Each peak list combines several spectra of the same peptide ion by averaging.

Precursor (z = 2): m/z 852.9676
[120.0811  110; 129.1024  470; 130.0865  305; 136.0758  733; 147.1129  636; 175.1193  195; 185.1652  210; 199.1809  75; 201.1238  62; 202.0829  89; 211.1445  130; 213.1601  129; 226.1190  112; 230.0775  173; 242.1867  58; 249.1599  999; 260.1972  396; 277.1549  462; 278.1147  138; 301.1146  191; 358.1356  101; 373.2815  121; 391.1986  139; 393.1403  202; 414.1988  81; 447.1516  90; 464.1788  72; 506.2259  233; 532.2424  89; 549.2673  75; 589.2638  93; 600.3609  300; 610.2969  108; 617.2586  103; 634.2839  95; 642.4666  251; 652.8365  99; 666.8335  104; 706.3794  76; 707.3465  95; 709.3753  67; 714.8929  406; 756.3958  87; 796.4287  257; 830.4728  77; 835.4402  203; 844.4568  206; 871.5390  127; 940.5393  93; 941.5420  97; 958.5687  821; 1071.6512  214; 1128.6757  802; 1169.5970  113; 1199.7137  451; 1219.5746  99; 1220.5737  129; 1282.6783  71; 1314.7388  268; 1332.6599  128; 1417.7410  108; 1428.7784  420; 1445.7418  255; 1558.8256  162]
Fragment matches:
147.11 y1
260.20 y2
373.28 y3
642.47 y5
871.54 y7
958.57 y8
1071.65 y9
1128.68 y10
1199.71 y11
600.36 y11^2
1314.74 y12
1428.78 y13
714.89 y13^2
796.43 y14^2
277.15 b2
391.20 b3
506.23 b4
634.28 b6
1219.57 b11
1332.66 b12
666.83 b12^2
1445.74 b13
1558.83 b14
129.10 y1-H2O
130.09 y1-NH3
242.19 y2-H2O
941.54 y8-NH3
706.38 y13-NH3^2
617.26 b6-NH3
249.16 a2
1417.74 a13
844.46 precursor-NH3^2
201.12 int IS
202.08 int SN
230.08 int ND
278.11 int YN
301.11 int NDA
358.14 int NDAG
393.14 int YND
464.18 int YNDA
136.08 Y immonium
1220.57 b11 iso1
Top hit: LYNDAGISNDRILIK
Estimated probability: 99%
Mods: none
Calculated monoisotopic mass: 1703.9206 Da
Share of listed intensity explained: 83%
From protein: Transaldolase B (talB, P0A870)
Organism: Escherichia coli
Residues whose order the peaks leave open: N9-D10

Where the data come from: Organism(s): Escherichia coli. Fragmentation was done with HCD.